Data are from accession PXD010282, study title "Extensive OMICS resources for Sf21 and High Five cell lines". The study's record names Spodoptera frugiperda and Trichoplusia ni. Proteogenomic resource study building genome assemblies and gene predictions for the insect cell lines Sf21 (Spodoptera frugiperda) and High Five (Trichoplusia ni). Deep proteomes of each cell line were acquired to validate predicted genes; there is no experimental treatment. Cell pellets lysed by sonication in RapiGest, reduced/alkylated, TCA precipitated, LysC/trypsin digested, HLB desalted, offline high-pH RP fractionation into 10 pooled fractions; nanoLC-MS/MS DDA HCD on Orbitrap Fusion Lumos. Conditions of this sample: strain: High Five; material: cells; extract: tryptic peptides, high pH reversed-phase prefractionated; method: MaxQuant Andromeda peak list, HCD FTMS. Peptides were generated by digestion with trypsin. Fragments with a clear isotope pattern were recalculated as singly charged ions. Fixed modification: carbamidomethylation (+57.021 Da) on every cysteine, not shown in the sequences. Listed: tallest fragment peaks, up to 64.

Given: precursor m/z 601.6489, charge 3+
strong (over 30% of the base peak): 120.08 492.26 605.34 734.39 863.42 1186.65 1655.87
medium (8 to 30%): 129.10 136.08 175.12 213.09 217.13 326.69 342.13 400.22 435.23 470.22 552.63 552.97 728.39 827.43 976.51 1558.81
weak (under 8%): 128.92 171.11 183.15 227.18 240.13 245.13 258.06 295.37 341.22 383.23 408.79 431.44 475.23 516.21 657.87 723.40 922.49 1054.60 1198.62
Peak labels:
ion	m/z
y1 +R	175.12
y3 +PY	435.23
y4 +G	492.26
y5 +L	605.34
y6 +E	734.39
y7 +E	863.42
y8 +L	976.51
y10 +PI	1186.65
y11++ +K	657.87
y13 +DE	1558.81
y14 +P	1655.87
y14+++	552.63
b2 +FP	245.13
b7	827.43
y4-NH3	475.23
a2	217.13
internal-LG	171.11
internal-PD	213.09
internal-IL	227.18
internal-PDE	342.13
Imm-F	120.08
Imm-Y	136.08
y14+++ iso1	552.97
Interpretation: FPDEKPILEELGPYR, 99%
Chemical formula: C84H127N19O25
Error: -0.1 ppm
Cleavages seen: 11 of 14
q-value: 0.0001
Neutral mass: 1801.925 Da
Residues the ladder does not order: D3-E4, P6-I7, P13-Y14